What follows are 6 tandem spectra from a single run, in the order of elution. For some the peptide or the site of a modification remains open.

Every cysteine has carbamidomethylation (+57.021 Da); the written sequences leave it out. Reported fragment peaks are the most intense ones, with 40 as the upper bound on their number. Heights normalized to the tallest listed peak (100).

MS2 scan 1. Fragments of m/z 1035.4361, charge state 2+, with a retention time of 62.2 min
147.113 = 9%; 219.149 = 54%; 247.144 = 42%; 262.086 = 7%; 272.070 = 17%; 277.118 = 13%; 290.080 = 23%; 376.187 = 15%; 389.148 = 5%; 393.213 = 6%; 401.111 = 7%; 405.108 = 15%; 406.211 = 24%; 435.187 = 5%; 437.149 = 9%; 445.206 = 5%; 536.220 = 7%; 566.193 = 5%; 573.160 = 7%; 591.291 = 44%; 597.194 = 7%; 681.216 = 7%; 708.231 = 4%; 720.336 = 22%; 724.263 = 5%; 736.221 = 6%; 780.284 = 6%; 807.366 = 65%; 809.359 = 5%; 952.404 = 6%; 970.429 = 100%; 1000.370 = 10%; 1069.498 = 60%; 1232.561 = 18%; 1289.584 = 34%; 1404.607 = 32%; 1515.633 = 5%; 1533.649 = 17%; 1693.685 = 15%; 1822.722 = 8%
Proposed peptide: VFECEDGYVYSEGQCVK at M+1 (confident, 99%)
Bond coverage: 13 of 16
Neutral mass: 2068.858 Da (M+1 peak)
Peak annotations:
147.113 = 9% y1; 219.149 = 54% a2; 247.144 = 42% b2; 262.086 = 7% int. EC-CO; 272.070 = 17% int. EC-H2O; 277.118 = 13% int. FE; 290.080 = 23% int. EC; 376.187 = 15% b3; 389.148 = 5% unassigned; 393.213 = 6% unassigned; 401.111 = 7% unassigned; 405.108 = 15% int. CED; 406.211 = 24% y3; 435.187 = 5% int. DGYV; 437.149 = 9% int. FEC; 445.206 = 5% unassigned; 536.220 = 7% b4; 566.193 = 5% int. FECE; 573.160 = 7% unassigned; 591.291 = 44% y5; 597.194 = 7% unassigned; 681.216 = 7% unassigned; 708.231 = 4% unassigned; 720.336 = 22% y6; 724.263 = 5% unassigned; 736.221 = 6% unassigned; 780.284 = 6% b6; 807.366 = 65% y7; 809.359 = 5% unassigned; 952.404 = 6% unassigned; 970.429 = 100% y8; 1000.370 = 10% b8; 1069.498 = 60% y9; 1232.561 = 18% y10; 1289.584 = 34% y11; 1404.607 = 32% y12; 1515.633 = 5% y13-H2O; 1533.649 = 17% y13; 1693.685 = 15% y14; 1822.722 = 8% y15

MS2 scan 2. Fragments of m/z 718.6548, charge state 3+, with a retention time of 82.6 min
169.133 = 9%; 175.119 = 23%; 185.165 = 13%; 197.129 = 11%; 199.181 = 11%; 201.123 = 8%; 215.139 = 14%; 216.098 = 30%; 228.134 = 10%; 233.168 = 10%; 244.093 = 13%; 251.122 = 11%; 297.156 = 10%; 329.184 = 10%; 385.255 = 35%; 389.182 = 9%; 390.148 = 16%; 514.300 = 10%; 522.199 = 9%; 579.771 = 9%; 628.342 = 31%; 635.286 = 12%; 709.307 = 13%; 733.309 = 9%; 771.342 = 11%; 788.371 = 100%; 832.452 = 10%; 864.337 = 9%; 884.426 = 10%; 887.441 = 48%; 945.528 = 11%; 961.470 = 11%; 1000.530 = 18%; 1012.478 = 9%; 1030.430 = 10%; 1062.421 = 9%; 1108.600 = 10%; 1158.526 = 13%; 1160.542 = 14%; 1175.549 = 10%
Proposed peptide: MFDQLNDECLVCNEPIR at M+1 (confident, 99%)
Bond coverage: 10 of 16
Neutral mass: 2152.943 Da (M+1 peak)
Peak annotations:
169.133 = 9% unassigned; 175.119 = 23% y1; 185.165 = 13% unassigned; 197.129 = 11% unassigned; 199.181 = 11% unassigned; 201.123 = 8% unassigned; 215.139 = 14% unassigned; 216.098 = 30% int. DQ-CO; 228.134 = 10% int. LN; 233.168 = 10% unassigned; 244.093 = 13% int. DQ; 251.122 = 11% a2; 297.156 = 10% unassigned; 329.184 = 10% unassigned; 385.255 = 35% y3; 389.182 = 9% unassigned; 390.148 = 16% unassigned; 514.300 = 10% y4; 522.199 = 9% b4; 579.771 = 9% unassigned; 628.342 = 31% y5; 635.286 = 12% b5; 709.307 = 13% unassigned; 733.309 = 9% unassigned; 771.342 = 11% y6-NH3; 788.371 = 100% y6; 832.452 = 10% unassigned; 864.337 = 9% unassigned; 884.426 = 10% unassigned; 887.441 = 48% y7; 945.528 = 11% unassigned; 961.470 = 11% unassigned; 1000.530 = 18% y8; 1012.478 = 9% unassigned; 1030.430 = 10% unassigned; 1062.421 = 9% unassigned; 1108.600 = 10% unassigned; 1158.526 = 13% unassigned; 1160.542 = 14% y9; 1175.549 = 10% unassigned

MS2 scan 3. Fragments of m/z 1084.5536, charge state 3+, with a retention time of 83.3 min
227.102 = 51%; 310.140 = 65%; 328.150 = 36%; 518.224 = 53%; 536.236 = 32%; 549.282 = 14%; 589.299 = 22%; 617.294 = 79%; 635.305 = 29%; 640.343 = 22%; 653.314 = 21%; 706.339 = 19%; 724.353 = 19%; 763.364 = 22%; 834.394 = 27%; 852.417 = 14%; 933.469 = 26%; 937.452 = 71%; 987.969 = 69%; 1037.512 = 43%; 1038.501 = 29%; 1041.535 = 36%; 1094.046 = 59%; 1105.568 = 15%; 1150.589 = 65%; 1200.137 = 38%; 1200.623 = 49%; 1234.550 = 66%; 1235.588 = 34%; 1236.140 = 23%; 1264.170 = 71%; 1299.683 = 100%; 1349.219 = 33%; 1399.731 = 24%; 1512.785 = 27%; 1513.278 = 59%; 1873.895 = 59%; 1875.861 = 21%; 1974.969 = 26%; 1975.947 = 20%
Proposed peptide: EPPETVAGAVILVTPQGQTKPCEVAELCTR at M+1 (fairly confident, 90%)
Bond coverage: 13 of 29
Neutral mass: 3250.639 Da (M+1 peak)
Peak annotations:
227.102 = 51% b2; 310.140 = 65% int. PET-H2O; 328.150 = 36% int. PET; 518.224 = 53% unassigned; 536.236 = 32% b5-H2O; 549.282 = 14% y4; 589.299 = 22% unassigned; 617.294 = 79% unassigned; 635.305 = 29% b6-H2O; 640.343 = 22% int. PQGQTK; 653.314 = 21% b6; 706.339 = 19% b7-H2O; 724.353 = 19% b7; 763.364 = 22% b8-H2O; 834.394 = 27% b9-H2O; 852.417 = 14% b9; 933.469 = 26% b10-H2O; 937.452 = 71% y16^2+; 987.969 = 69% y17^2+; 1037.512 = 43% y18^2+; 1038.501 = 29% unassigned; 1041.535 = 36% unassigned; 1094.046 = 59% y19^2+; 1105.568 = 15% unassigned; 1150.589 = 65% y20^2+; 1200.137 = 38% y21^2+; 1200.623 = 49% unassigned; 1234.550 = 66% y10; 1235.588 = 34% unassigned; 1236.140 = 23% unassigned; 1264.170 = 71% y23^2+; 1299.683 = 100% y24^2+; 1349.219 = 33% y25^2+; 1399.731 = 24% y26^2+; 1512.785 = 27% y28^2+; 1513.278 = 59% y28^2+ 13C; 1873.895 = 59% y16; 1875.861 = 21% unassigned; 1974.969 = 26% y17; 1975.947 = 20% unassigned

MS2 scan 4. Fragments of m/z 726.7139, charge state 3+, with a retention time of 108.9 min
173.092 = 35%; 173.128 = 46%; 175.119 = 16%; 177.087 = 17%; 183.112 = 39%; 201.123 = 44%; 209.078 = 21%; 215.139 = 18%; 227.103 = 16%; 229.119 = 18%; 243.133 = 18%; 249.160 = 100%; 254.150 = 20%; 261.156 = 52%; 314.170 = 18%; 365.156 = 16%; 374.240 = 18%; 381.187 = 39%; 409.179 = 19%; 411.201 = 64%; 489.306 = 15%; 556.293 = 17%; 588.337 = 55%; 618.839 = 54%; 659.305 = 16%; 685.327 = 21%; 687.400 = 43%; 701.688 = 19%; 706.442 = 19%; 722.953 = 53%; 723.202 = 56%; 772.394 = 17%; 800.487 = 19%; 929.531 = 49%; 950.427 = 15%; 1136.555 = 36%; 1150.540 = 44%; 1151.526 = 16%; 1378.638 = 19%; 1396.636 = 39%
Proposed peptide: LSATQGNLLDDVELVDVLNK with a sodium ion in place of a proton (+21.982 Da); the site is not settled (tentative, 40%)
Neutral mass: 2177.120 Da
Peak annotations:
173.092 = 35% unassigned; 173.128 = 46% a2; 175.119 = 16% unassigned; 177.087 = 17% unassigned; 183.112 = 39% b2-H2O; 201.123 = 44% b2; 209.078 = 21% unassigned; 215.139 = 18% unassigned; 227.103 = 16% unassigned; 229.119 = 18% unassigned; 243.133 = 18% unassigned; 249.160 = 100% unassigned; 254.150 = 20% b3-H2O; 261.156 = 52% y2; 314.170 = 18% int. VDV; 365.156 = 16% unassigned; 374.240 = 18% y3; 381.187 = 39% unassigned; 409.179 = 19% unassigned; 411.201 = 64% unassigned; 489.306 = 15% unassigned; 556.293 = 17% unassigned; 588.337 = 55% y5; 618.839 = 54% unassigned; 659.305 = 16% unassigned; 685.327 = 21% unassigned; 687.400 = 43% y6; 701.688 = 19% unassigned; 706.442 = 19% unassigned; 722.953 = 53% unassigned; 723.202 = 56% unassigned; 772.394 = 17% unassigned; 800.487 = 19% y7; 929.531 = 49% y8; 950.427 = 15% unassigned; 1136.555 = 36% unassigned; 1150.540 = 44% b11; 1151.526 = 16% unassigned; 1378.638 = 19% b13; 1396.636 = 39% unassigned

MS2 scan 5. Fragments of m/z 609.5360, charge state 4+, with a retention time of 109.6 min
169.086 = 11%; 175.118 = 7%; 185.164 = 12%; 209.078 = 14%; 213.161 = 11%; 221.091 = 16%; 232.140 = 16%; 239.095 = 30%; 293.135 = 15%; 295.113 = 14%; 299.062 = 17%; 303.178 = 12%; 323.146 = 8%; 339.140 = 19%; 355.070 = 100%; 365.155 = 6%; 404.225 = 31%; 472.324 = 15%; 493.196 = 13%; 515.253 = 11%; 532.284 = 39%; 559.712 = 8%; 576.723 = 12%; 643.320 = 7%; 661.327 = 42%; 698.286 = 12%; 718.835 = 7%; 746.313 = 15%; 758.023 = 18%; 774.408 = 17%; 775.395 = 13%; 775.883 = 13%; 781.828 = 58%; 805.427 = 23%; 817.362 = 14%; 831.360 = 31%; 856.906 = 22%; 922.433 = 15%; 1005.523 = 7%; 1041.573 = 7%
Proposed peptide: YGASNVMYIDELPAVLEQTAGR with a calcium ion in place of two protons (+37.947 Da); the site is not settled (fairly confident, 90%)
Neutral mass: 2434.115 Da
Peak annotations:
169.086 = 11% unassigned; 175.118 = 7% y1; 185.164 = 12% unassigned; 209.078 = 14% unassigned; 213.161 = 11% unassigned; 221.091 = 16% b2; 232.140 = 16% y2; 239.095 = 30% unassigned; 293.135 = 15% unassigned; 295.113 = 14% unassigned; 299.062 = 17% unassigned; 303.178 = 12% y3; 323.146 = 8% unassigned; 339.140 = 19% unassigned; 355.070 = 100% unassigned; 365.155 = 6% unassigned; 404.225 = 31% y4; 472.324 = 15% unassigned; 493.196 = 13% b5; 515.253 = 11% y5-NH3; 532.284 = 39% y5; 559.712 = 8% unassigned; 576.723 = 12% unassigned; 643.320 = 7% y6-H2O; 661.327 = 42% y6; 698.286 = 12% unassigned; 718.835 = 7% y13^2+; 746.313 = 15% unassigned; 758.023 = 18% unassigned; 774.408 = 17% y7; 775.395 = 13% y14^2+; 775.883 = 13% unassigned; 781.828 = 58% unassigned; 805.427 = 23% unassigned; 817.362 = 14% unassigned; 831.360 = 31% unassigned; 856.906 = 22% y15^2+; 922.433 = 15% y16^2+; 1005.523 = 7% unassigned; 1041.573 = 7% y10

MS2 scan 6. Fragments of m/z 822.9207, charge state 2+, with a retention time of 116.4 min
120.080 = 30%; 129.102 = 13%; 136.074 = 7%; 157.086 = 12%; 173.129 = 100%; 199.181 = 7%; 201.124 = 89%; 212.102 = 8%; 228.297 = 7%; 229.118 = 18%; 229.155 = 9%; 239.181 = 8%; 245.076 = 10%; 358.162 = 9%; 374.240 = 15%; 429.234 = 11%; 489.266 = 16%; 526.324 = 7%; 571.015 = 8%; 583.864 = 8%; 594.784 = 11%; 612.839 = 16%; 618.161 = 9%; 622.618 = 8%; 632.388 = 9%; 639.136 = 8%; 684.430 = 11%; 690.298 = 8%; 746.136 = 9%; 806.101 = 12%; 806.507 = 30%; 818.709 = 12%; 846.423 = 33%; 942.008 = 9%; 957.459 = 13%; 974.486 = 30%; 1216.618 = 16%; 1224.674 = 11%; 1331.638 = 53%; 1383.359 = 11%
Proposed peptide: unassigned
Neutral mass: 1643.827 Da

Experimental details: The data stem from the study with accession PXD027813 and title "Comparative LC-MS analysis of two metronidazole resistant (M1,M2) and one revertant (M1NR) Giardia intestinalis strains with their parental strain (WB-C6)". Sample source (organism): Giardia lamblia ATCC 50803. Sample details: material: trophozoite cells; medium: TYI-S-33; strain: WB-C6; genotype: parental, metronidazole sensitive. The peptides result from digestion with trypsin. Tandem mass spectra were obtained on Q Exactive Plus by means of HCD fragmentation.